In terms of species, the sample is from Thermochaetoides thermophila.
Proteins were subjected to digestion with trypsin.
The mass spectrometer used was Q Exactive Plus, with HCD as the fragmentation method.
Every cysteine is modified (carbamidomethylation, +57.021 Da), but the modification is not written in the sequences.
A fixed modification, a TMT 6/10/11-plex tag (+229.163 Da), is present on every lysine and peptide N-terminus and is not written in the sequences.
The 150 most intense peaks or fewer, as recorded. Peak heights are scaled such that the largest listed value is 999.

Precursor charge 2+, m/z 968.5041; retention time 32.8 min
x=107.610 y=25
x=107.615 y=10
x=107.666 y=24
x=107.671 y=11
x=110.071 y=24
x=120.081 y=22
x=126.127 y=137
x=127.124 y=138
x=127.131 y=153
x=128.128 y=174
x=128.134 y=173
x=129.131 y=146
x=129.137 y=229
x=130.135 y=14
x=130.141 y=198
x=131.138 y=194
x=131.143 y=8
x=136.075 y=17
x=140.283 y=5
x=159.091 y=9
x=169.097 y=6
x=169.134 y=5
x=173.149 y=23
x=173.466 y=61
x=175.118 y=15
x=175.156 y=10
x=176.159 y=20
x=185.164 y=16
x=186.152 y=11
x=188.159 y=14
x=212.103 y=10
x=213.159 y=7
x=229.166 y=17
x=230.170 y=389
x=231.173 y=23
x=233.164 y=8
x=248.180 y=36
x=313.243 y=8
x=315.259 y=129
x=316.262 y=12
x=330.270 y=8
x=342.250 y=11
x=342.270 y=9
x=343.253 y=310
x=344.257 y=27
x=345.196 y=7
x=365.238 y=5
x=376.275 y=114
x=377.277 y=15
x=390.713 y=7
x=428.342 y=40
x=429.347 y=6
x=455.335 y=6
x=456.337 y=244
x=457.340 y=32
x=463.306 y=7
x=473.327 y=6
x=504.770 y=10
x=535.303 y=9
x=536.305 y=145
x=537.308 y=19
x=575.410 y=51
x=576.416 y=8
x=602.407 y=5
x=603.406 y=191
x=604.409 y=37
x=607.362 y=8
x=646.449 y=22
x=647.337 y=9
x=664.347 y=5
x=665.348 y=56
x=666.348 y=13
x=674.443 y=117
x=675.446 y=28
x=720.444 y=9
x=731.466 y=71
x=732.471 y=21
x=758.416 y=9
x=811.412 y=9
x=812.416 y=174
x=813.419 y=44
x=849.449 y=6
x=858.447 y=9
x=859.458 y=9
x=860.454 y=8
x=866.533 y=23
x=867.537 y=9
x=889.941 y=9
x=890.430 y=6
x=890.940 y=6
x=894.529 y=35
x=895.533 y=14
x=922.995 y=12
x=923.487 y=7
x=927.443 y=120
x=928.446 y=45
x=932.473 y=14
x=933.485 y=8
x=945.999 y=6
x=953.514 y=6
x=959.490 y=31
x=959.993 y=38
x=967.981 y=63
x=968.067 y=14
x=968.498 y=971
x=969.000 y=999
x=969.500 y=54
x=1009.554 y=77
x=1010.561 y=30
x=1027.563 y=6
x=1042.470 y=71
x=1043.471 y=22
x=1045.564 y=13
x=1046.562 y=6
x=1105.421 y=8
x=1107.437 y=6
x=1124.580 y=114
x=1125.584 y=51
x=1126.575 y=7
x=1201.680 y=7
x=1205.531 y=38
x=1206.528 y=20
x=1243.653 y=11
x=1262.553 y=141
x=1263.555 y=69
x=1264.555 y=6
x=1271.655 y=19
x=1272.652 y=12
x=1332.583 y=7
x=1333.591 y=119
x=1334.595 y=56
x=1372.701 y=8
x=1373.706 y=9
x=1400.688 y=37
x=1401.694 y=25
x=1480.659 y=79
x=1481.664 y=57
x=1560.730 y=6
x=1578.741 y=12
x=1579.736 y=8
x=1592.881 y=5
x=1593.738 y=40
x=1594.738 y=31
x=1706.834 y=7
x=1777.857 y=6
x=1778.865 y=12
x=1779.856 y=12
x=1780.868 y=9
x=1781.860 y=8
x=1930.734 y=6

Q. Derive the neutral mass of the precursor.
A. Evaluating 2 × (m/z − 1.00728) gives 1934.994 Da.

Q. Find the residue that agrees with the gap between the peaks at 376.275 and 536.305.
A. The spacing comes out at 160.030. That corresponds to cysteine (C) with carbamidomethylation, residue mass 160.031.

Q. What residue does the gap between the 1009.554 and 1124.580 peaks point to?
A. The distance between the peaks is 115.026, which fits the residue mass of aspartate (D), 115.027.

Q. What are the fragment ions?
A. 376.275 y1 +K, 536.305 y2 +C, 665.348 y3 +E, 812.416 y4 +F, 927.443 y5 +D, 1042.470 y6 +D, 1205.531 y7 +Y, 1262.553 y8 +G, 1333.591 y9 +A, 1480.659 y10 +F, 1593.738 y11 +L, 343.253 b1 +L, 456.337 b2 +L, 603.406 b3 +F, 674.443 b4 +A, 731.466 b5 +G, 894.529 b6 +Y, 1009.554 b7 +D, 1124.580 b8 +D, 1271.655 b9 +F, 1400.688 b10 +E, 1560.730 b11 +C, 647.337 y3-H2O, 315.259 a1, 428.342 a2, 575.410 a3, 646.449 a4, 866.533 a6, 1243.653 a9, 1372.701 a10, 959.490 precursor-H2O^2+, 968.498 precursor^2+, 120.081 Imm-F, 136.075 Imm-Y, 230.170 tag ion, 126.127 reporter ion, 127.124 reporter ion, 127.131 reporter ion, 128.128 reporter ion, 128.134 reporter ion, 129.131 reporter ion, 129.137 reporter ion, 130.135 reporter ion, 130.141 reporter ion, 131.138 reporter ion, 131.143 reporter ion, 231.173 tag ion isotope, 316.262 a1 isotope, 344.257 b1 isotope, 377.277 y1 isotope, 429.347 a2 isotope, 457.340 b2 isotope, 537.308 y2 isotope, 576.416 a3 isotope, 604.409 b3 isotope, 666.348 y3 isotope, 675.446 b4 isotope, 732.471 b5 isotope, 813.419 y4 isotope, 867.537 a6 isotope, 895.533 b6 isotope, 928.446 y5 isotope, 959.993 precursor-H2O^2+ isotope, 969.000 precursor^2+ isotope, 969.500 precursor^2+ 2nd isotope, 1010.561 b7 isotope, 1043.471 y6 isotope, 1125.584 b8 isotope, 1206.528 y7 isotope, 1263.555 y8 isotope, 1264.555 y8 2nd isotope, 1272.652 b9 isotope, 1334.595 y9 isotope, 1373.706 a10 isotope, 1401.694 b10 isotope, 1481.664 y10 isotope, 1594.738 y11 isotope

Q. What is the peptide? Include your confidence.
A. LLFAGYDDFECK
Confidence: highly likely
Runners-up: none

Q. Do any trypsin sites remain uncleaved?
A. The peptide contains none.

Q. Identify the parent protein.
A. G protein beta subunit-like protein (CTHT_0026600, G0S6L1, Chaetomium thermophilum), residues 302 to 313.